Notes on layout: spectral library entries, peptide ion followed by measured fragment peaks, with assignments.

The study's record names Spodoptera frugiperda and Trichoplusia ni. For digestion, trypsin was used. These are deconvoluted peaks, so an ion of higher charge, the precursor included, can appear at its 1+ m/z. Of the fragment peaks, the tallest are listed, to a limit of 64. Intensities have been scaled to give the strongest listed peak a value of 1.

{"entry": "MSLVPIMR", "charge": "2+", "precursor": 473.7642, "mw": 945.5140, "data": {"110.072": 0.122, "112.087": [0.028, "Imm-R-NH3"], "115.087": 0.028, "116.071": 0.023, "120.081": 0.298, "129.102": 0.188, "130.086": 0.156, "136.076": 0.293, "146.063": 0.130, "147.113": 0.204, "157.134": 0.246, "158.092": [0.060, "y1-NH3"], "169.133": [0.027, "internal VP-CO"], "173.128": [0.062, "internal SL-CO"], "175.119": [0.373, "y1"], "177.101": 0.032, "183.055": 0.045, "183.149": [0.089, "internal PI-CO"], "185.128": 0.042, "185.165": [0.094, "internal LV-CO"], "187.144": 0.047, "191.085": [0.146, "a2"], "197.128": [0.038, "internal VP"], "199.180": 0.034, "201.069": [0.158, "b2-H2O"], "201.123": [0.136, "internal SL"], "203.066": 0.027, "211.144": [0.094, "internal PI"], "213.160": [0.026, "internal LV"], "215.139": 0.042, "217.135": 0.023, "219.080": [0.156, "b2"], "229.119": 0.046, "233.165": 0.034, "249.160": 0.025, "260.197": 0.106, "261.159": 0.029, "283.111": 0.040, "286.156": 0.026, "289.133": [0.092, "y2-NH3"], "306.159": [0.043, "y2"], "314.153": [0.396, "b3-H2O"], "332.163": [0.092, "b3"], "342.182": [0.027, "internal PIM"], "366.129": 0.063, "376.186": 0.027, "416.260": 0.034, "419.243": [0.030, "y3"], "429.282": 0.036, "487.303": 0.032, "488.306": 0.055, "499.270": [0.142, "y4-NH3"], "516.296": [1.000, "y4"], "615.365": [0.210, "y5"], "624.359": 0.049, "625.359": 0.074, "728.449": [0.199, "y6"], "735.388": 0.038, "735.396": 0.035, "742.455": 0.024, "752.416": 0.024, "753.420": 0.068, "815.481": [0.304, "y7"], "866.500": 0.034}}
Assignment confidence: 0.99

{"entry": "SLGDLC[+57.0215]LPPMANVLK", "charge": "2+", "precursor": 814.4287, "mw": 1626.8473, "data": {"110.072": 0.160, "120.081": 0.394, "129.102": [0.190, "y1-H2O"], "130.086": [0.108, "y1-NH3"], "133.043": [0.084, "Imm-C(cam)"], "136.076": 0.193, "141.102": 0.058, "146.060": 0.063, "147.113": [0.181, "y1"], "158.093": 0.047, "163.087": 0.070, "169.133": 0.049, "171.113": 0.050, "173.129": [0.309, "a2"], "174.055": 0.148, "175.119": 0.244, "183.055": 0.047, "183.113": [0.121, "b2-H2O"], "183.149": 0.057, "186.124": 0.193, "187.144": 0.150, "191.082": 0.122, "197.129": 0.060, "199.180": 0.079, "200.140": 0.065, "201.123": [0.383, "b2"], "202.050": 0.051, "211.107": 0.057, "211.144": 0.048, "214.118": 0.110, "215.139": 0.104, "228.134": 0.103, "229.117": 0.094, "230.115": 0.056, "233.164": 0.055, "234.144": 0.058, "242.150": 0.059, "243.133": 0.090, "246.127": 0.071, "257.128": 0.073, "258.145": [0.067, "b3"], "274.122": 0.165, "286.138": [0.157, "internal LGD"], "303.170": 0.046, "342.200": 0.058, "355.161": [0.136, "b4-H2O"], "357.139": 0.093, "373.172": [0.146, "b4"], "397.194": [0.067, "internal PPMA"], "468.245": [0.076, "b5-H2O"], "473.306": [0.062, "y4"], "511.233": [0.103, "internal PPMAN"], "569.376": 0.077, "582.313": 0.087, "610.304": [0.209, "internal PPMANV"], "723.387": 0.141, "741.391": 0.054, "772.439": [0.105, "y7"], "783.482": 0.104, "869.492": [1.000, "y8"], "882.410": 0.056, "939.575": 0.049, "982.577": [0.079, "y9"], "1142.604": [0.071, "y10"]}}
Assignment confidence: 0.99

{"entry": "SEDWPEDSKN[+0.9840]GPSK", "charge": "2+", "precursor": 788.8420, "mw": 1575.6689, "data": {"110.071": 0.024, "126.055": 0.027, "129.102": [0.094, "y1-H2O"], "130.065": 0.025, "130.086": [0.034, "y1-NH3"], "132.081": 0.040, "143.045": 0.023, "147.113": [0.064, "y1"], "154.050": 0.026, "155.082": [0.016, "internal GP"], "159.092": [0.686, "Imm-W"], "170.060": 0.025, "171.076": 0.034, "175.119": 0.024, "187.087": 0.021, "189.087": [0.175, "a2"], "199.108": [0.048, "internal PE-CO"], "216.134": [0.024, "y2-H2O"], "217.082": [0.293, "b2"], "227.067": [0.018, "internal ED-H2O"], "227.102": [0.065, "internal PE"], "234.145": [0.024, "y2"], "242.113": [0.016, "internal GPS"], "245.077": [0.036, "internal ED"], "260.124": 0.037, "274.118": [0.236, "internal DW-CO"], "284.103": 0.043, "302.113": [0.078, "internal DW"], "314.098": [0.053, "b3-H2O"], "331.160": [0.017, "internal DSK"], "331.198": [0.050, "y3"], "332.108": [0.727, "b3"], "342.129": [0.097, "internal PED"], "358.139": 0.016, "370.209": [0.025, "y4-H2O"], "388.219": [0.398, "y4"], "429.161": [0.073, "internal PEDS"], "446.188": [0.023, "internal DSKN[+0.9840]"], "473.166": 0.021, "485.233": [0.065, "y5-H2O"], "490.193": [0.116, "a4"], "503.246": [0.320, "y5"], "518.187": [0.059, "b4"], "539.245": 0.021, "557.258": [0.111, "internal PEDSK"], "631.342": [0.034, "y6"], "654.270": 0.091, "672.282": [0.181, "internal PEDSKN[+0.9840]"], "700.366": [0.030, "y7-H2O"], "711.294": 0.030, "718.373": [0.125, "y7"], "729.305": 0.038, "833.401": [0.099, "y8"], "895.380": 0.020, "913.388": 0.043, "931.399": 0.037, "944.429": [0.025, "y9-H2O"], "962.442": [0.080, "y9"], "1023.473": 0.048, "1041.484": [0.213, "y10-H2O"], "1059.494": [1.000, "y10"], "1228.545": [0.070, "y11-NH3"], "1245.575": [0.081, "y11"], "1360.594": [0.018, "y12"]}}
Assignment confidence: 0.99

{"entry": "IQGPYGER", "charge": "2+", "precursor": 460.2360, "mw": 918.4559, "data": {"110.071": 0.318, "112.087": [0.041, "Imm-R-NH3"], "115.087": 0.056, "116.071": 0.150, "120.081": 0.479, "127.087": [0.076, "internal GP-CO"], "129.102": 0.273, "130.086": 0.171, "131.118": 0.363, "133.043": 0.046, "136.076": [0.158, "Imm-Y"], "141.102": 0.040, "143.081": 0.084, "147.113": 0.223, "155.081": [0.087, "internal GP"], "158.092": [0.076, "y1-NH3"], "159.092": 0.055, "161.092": 0.083, "168.077": 0.042, "169.097": 0.044, "171.076": 0.069, "171.149": 0.071, "173.128": 0.089, "175.119": [0.446, "y1"], "182.092": 0.043, "185.091": 0.043, "185.165": 0.050, "186.087": [0.048, "internal QG"], "187.108": 0.051, "189.087": 0.063, "203.102": 0.042, "208.096": 0.093, "213.086": 0.045, "225.123": [0.140, "b2-NH3"], "232.111": 0.122, "233.130": 0.043, "233.164": 0.123, "242.149": [0.132, "b2"], "260.106": 0.055, "266.113": 0.063, "267.116": 0.212, "284.171": 0.055, "315.202": 0.059, "344.156": [0.044, "y3-NH3"], "347.228": 0.070, "361.182": [0.182, "y3"], "401.179": 0.066, "412.201": 0.053, "496.222": 0.045, "524.246": [0.096, "y4"], "595.318": 0.050, "616.268": 0.039, "621.298": [0.272, "y5"], "659.312": 0.041, "660.307": [0.044, "y6-H2O"], "661.293": [0.116, "y6-NH3"], "678.319": [1.000, "y6"], "713.322": 0.045, "755.412": 0.190, "788.367": [0.215, "y7-H2O"], "789.350": [0.190, "y7-NH3"], "806.378": [0.142, "y7"], "858.422": 0.094, "919.484": 0.054}}
Assignment confidence: 0.99

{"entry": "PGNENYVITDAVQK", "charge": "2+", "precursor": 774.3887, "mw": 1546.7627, "data": {"110.072": 0.208, "120.081": 0.121, "127.087": [0.135, "a2"], "129.102": [0.624, "y1-H2O"], "130.086": [0.338, "y1-NH3"], "136.076": [0.254, "Imm-Y"], "143.118": [0.086, "internal AV-CO"], "147.113": [0.492, "y1"], "155.081": [0.417, "b2"], "171.113": [0.104, "internal AV"], "172.071": [0.081, "internal GN"], "175.119": 0.303, "207.076": 0.078, "215.139": [0.112, "internal IT"], "216.098": [0.104, "internal NE-CO"], "217.082": [0.109, "internal TD"], "226.082": [0.105, "internal NE-H2O"], "228.134": [0.191, "internal VQ"], "239.150": 0.172, "240.134": 0.223, "241.131": [0.079, "a3"], "244.092": [0.241, "internal NE"], "257.161": [0.548, "y2-H2O"], "258.144": [1.000, "y2-NH3"], "269.125": [0.677, "b3"], "275.171": [0.600, "y2"], "278.115": [0.085, "internal NY"], "286.141": [0.090, "internal DAV"], "288.118": [0.230, "internal TDA"], "288.203": 0.183, "359.197": 0.081, "370.173": [0.216, "a4"], "374.240": [0.260, "y3"], "377.183": [0.094, "internal NYV"], "381.141": [0.092, "b4-NH3"], "387.187": [0.253, "internal TDAV"], "398.168": [0.736, "b4"], "401.202": [0.134, "internal ITDA"], "445.277": [0.486, "y4"], "450.162": 0.200, "467.190": 0.207, "478.156": 0.165, "495.182": [0.443, "b5-NH3"], "500.274": 0.173, "512.210": [0.227, "b5"], "560.305": [0.239, "y5"], "599.339": 0.083, "630.251": 0.241, "641.220": 0.145, "647.276": [0.216, "a6"], "658.245": [0.387, "b6-NH3"], "661.352": [0.652, "y6"], "675.270": [0.396, "b6"], "710.317": 0.121, "729.323": 0.103, "746.346": 0.106, "757.305": 0.227, "873.504": [0.550, "y8"], "887.428": [0.296, "b8"], "1036.569": [0.312, "y9"], "1103.493": [0.142, "b10"], "1150.610": [0.233, "y10"], "1174.533": [0.090, "b11"], "1305.590": 0.255}}
Assignment confidence: 0.99